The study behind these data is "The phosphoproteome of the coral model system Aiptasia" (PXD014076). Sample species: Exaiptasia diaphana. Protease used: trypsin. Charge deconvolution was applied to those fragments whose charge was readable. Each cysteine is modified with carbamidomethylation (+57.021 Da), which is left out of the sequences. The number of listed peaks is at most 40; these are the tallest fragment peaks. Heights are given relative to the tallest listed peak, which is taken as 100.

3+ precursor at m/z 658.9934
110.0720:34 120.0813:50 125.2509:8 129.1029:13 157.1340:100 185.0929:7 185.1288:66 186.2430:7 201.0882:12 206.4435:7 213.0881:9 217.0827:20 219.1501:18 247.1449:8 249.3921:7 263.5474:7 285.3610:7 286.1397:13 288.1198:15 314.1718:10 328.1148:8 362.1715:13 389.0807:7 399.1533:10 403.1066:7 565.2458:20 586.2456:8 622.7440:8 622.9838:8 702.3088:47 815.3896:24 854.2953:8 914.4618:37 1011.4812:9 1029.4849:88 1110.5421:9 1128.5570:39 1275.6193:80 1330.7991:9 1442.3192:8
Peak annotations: 110.0720 (Imm-H), 120.0813 (Imm-F), 129.1029 (y1-H2O), 157.1340 (a2), 185.1288 (b2), 201.0882 (internal-AE), 217.0827 (internal-TD), 219.1501 (internal-VF-CO), 247.1449 (internal-VF), 286.1397 (internal-DAV), 288.1198 (internal-TDA), 314.1718 (b3), 362.1715 (internal-FVD), 565.2458 (y5), 702.3088 (y6), 815.3896 (y7), 914.4618 (y8), 1011.4812 (y9-H2O), 1029.4849 (y9), 1110.5421 (y10-H2O), 1128.5570 (y10), 1275.6193 (y11)
Suggested sequence: LAETDAVFVDVIHTDSDK, very strong
PTMs: none
Formula: C86H135N21O32
Precursor mass error: +0.1 ppm
Bond coverage: 9 of 17
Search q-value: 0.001
Source protein: Lipase domain-containing protein (A0A913XMZ8)
Order not fixed by the main ion series: L1-A2, T4-V7, T14-K18